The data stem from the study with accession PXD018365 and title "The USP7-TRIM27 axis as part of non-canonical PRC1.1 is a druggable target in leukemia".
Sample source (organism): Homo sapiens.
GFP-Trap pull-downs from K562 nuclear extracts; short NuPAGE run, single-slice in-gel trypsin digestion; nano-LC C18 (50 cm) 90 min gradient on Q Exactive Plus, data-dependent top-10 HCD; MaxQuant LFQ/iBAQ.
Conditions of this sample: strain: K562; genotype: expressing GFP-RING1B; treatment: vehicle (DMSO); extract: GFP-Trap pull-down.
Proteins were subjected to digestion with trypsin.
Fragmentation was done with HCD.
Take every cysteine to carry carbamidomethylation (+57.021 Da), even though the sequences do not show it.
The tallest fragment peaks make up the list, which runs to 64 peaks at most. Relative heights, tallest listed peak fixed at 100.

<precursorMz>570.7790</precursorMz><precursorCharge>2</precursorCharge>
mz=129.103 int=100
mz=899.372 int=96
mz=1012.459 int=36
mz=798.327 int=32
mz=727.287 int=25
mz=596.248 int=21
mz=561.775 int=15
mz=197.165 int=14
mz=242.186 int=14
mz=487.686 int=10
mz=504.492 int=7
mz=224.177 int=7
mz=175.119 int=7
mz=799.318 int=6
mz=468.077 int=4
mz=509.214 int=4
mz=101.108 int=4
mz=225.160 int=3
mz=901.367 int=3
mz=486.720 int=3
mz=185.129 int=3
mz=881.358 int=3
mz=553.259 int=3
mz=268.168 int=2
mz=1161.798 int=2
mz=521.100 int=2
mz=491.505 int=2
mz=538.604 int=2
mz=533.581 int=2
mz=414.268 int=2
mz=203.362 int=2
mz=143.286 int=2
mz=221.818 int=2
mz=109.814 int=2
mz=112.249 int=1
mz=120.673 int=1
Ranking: {"KLTAMSSCSR": 0.99}
Chemical formula: C44H81N15O16S2; Mass error: +0.6 ppm; Intensity explained: 60%; Cleavages seen: 7 of 9; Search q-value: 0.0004; Protein's organism: Homo sapiens; Observed mass: 1139.543 Da
Peak identities:
101.108 → a1
175.119 → y1
224.177 → b2-H2O
225.160 → b2-NH3
242.186 → b2
414.268 → b4
509.214 → y4
561.775 → precursor-H2O^2+
596.248 → y5
727.287 → y6
798.327 → y7
881.358 → y8-H2O
899.372 → y8
1012.459 → y9